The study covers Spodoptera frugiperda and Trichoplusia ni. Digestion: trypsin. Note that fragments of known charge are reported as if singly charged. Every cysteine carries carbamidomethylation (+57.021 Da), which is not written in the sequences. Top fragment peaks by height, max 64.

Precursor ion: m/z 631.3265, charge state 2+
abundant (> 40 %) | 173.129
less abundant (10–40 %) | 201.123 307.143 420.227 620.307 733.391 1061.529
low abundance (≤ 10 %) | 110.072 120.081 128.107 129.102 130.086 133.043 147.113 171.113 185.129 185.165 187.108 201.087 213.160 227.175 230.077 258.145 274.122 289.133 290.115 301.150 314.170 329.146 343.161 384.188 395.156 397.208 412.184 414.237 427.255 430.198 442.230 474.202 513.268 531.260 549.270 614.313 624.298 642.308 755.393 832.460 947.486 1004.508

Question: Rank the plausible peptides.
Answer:
1) SLGGDVLAELCK: 99%

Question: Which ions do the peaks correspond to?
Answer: y(1)-H2O at 129.102, y(1)-NH3 at 130.086, immonium C(cam) at 133.043, y(1) at 147.113, internal LG at 171.113, a(2) at 173.129, internal LA at 185.129, internal VL-CO at 185.165, internal AE at 201.087, b(2) at 201.123, internal VL at 213.160, internal GGD at 230.077, b(3) at 258.145, internal LC at 274.122, y(2)-H2O at 289.133, y(2)-NH3 at 290.115, y(2) at 307.143, internal LAE at 314.170, internal GGDV at 329.146, internal LGGD at 343.161, b(5)-H2O at 412.184, y(3) at 420.227, internal LAEL at 427.255, internal AELC at 474.202, y(4)-H2O at 531.260, y(4) at 549.270, y(5) at 620.307, y(6) at 733.391, y(7) at 832.460, y(8) at 947.486, y(9) at 1004.508, y(10) at 1061.529

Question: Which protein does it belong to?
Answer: E3 UFM1-protein ligase 1 homolog (SFRICE_013992, A0A2H1VZ84, Spodoptera frugiperda), residues 571 to 582; number of other genes with the same peptide: 1.

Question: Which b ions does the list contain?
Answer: b2 and b3.

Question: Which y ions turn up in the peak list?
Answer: y1, y2, y3, y4, y5, y6, y7, y8, y9 and y10.

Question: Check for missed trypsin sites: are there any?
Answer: Zero.